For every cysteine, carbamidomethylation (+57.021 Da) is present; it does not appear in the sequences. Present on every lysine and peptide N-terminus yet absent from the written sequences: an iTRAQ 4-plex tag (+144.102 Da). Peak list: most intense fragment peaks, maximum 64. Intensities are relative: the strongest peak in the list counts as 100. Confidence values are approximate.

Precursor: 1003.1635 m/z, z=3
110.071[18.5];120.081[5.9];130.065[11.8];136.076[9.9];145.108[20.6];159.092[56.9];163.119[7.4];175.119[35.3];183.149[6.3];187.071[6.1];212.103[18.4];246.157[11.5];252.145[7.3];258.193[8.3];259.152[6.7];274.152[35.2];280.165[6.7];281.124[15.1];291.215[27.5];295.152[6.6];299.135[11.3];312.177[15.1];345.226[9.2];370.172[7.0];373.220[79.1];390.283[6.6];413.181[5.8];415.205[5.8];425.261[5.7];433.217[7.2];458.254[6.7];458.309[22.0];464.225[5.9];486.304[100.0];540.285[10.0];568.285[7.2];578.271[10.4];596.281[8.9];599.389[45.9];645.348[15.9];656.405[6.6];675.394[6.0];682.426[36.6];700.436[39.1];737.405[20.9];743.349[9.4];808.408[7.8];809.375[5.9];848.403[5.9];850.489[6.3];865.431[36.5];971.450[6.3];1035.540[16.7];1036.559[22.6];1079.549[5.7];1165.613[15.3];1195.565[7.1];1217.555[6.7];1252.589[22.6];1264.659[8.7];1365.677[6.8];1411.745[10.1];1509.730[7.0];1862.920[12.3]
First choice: EVIITPNSAWGGEGSLGCGIGYGYLHR (confidence 99%)
Monoisotopic mass: 3006.4780 Da | Backbone bonds with an ion: 17 of 26 | Protein: Golgi reassembly-stacking protein 2 (Gorasp2, Q99JX3) | Residues: 175-201
Fragment annotation: 175.12 y1 | 312.18 y2 | 425.26 y3 | 645.35 y5 | 808.41 y6 | 865.43 y7 | 433.22 y7^2 | 1035.54 y9 | 1195.57 y10 | 1252.59 y11 | 1365.68 y12 | 1509.73 y14 | 848.40 y16^2 | 274.15 b1 | 373.22 b2 | 486.30 b3 | 599.39 b4 | 700.44 b5 | 295.15 y2-17 | 682.43 b5-18 | 246.16 a1 | 345.23 a2 | 458.31 a3 | 187.07 internal GE | 212.10 internal PN | 281.12 internal PNS-18 | 299.14 internal PNS | 370.17 internal PNSA | 110.07 H immonium | 136.08 Y immonium | 159.09 W immonium | 145.11 whole tag

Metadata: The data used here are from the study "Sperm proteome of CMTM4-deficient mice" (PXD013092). Source organism: Mus musculus. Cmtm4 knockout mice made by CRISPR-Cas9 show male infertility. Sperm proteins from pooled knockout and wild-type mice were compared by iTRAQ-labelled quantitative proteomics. Experimental condition: material: sperm; itraq mix: Cmtm4 knockout and wild type. The proteins were cleaved with trypsin. MS/MS acquired on Q Exactive.